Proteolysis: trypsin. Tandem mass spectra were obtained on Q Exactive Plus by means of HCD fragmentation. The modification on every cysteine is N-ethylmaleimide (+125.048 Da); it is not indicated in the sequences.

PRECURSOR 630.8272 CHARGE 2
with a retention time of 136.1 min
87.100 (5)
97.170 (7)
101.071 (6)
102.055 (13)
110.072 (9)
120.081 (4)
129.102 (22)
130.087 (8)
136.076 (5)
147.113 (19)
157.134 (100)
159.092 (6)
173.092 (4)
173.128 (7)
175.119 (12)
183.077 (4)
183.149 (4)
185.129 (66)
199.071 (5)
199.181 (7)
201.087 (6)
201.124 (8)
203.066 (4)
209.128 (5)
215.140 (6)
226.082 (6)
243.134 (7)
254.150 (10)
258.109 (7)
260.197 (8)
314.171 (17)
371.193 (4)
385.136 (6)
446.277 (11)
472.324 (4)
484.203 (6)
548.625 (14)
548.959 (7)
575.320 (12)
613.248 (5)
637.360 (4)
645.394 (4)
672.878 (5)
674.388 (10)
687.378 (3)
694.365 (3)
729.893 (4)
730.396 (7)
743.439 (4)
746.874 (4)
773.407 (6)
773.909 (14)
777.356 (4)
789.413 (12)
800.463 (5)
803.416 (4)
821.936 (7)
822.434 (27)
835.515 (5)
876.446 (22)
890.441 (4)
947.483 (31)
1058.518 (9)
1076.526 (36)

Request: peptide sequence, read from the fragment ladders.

The precursor at m/z 630.8272 with charge 2+ has a neutral mass of 1259.640 Da.

y ions read from the C-terminal end; the starting point is water plus a proton (19.018):
y1 147.113: +128.095 = K
y2 260.197: +113.084 = L/I
y3 446.277: +186.080 = W
y4 575.320: +129.043 = E
y5 674.388: +99.068 = V
y6 789.413: +115.025 = D
y7 876.446: +87.033 = S
y8 947.483: +71.037 = A
y9 1076.526: +129.043 = E
Gap from the last y ion to MH+: 184.12 = a mass that would fit A + L/I

b series, reading in from the N-terminus, initial value a proton (1.007):
b2 185.129: +184.122 = a mass that would fit A + L/I
b3 314.171: +129.042 = E

Result: [184.122]EASDVEWLK, incomplete where a mass is shown. Any L could be I.

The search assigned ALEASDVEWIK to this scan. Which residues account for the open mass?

AL accounts for the 184.122 gap (calc. 184.121).
The peptide's calculated mass is 1259.640 Da.

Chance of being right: 0.99
Fragment matches: 157.134 [a2] | 185.129 [b2] | 1076.526 [y9] | 947.483 [y8] | 129.102 [y1-H2O] | 876.446 [y7] | 147.113 [y1] | 314.171 [b3] | 102.055 [immonium E] | 575.320 [y4] | 789.413 [y6] | 446.277 [y3] | 674.388 [y5] | 1058.518 [y9-H2O] | 130.087 [y1-NH3] | 260.197 [y2] | 243.134 [internal-LE] | 201.087 [internal-EA] | 215.140 [internal-LE-CO] | 159.092 [immonium W] | 183.077 [internal-EA-H2O] | 173.092 [internal-EA-CO] | 203.066 [internal-SD]